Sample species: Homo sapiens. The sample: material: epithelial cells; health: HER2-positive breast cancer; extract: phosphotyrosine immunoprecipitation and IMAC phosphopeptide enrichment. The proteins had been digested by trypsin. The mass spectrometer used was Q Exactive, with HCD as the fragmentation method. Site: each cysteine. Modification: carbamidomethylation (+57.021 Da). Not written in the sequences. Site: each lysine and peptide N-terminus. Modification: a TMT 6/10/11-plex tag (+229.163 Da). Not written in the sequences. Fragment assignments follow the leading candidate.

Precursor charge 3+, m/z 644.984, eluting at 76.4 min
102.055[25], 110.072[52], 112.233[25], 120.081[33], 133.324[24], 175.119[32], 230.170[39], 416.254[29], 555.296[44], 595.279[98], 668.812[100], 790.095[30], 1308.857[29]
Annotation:
- y1, 175.12
- b3++, 416.25
- b5++, 595.28
- b6++, 668.81
- immonium E, 102.06
- immonium F, 120.08
- intact tag, 230.17
Possible identities:
1. EKDY(+79.97)DFPPPMR (0.90)
Calculated mass: 1931.9258 Da | Matched intensity: 64% | Protein: Enhancer of filamentation 1 (NEDD9, Q14511) | Position in protein: 238-248 | Organism: Homo sapiens | Measured neutral mass: 1931.930 Da | Order not shown by the fragments: E1-D3, Y4-D5, P7-M10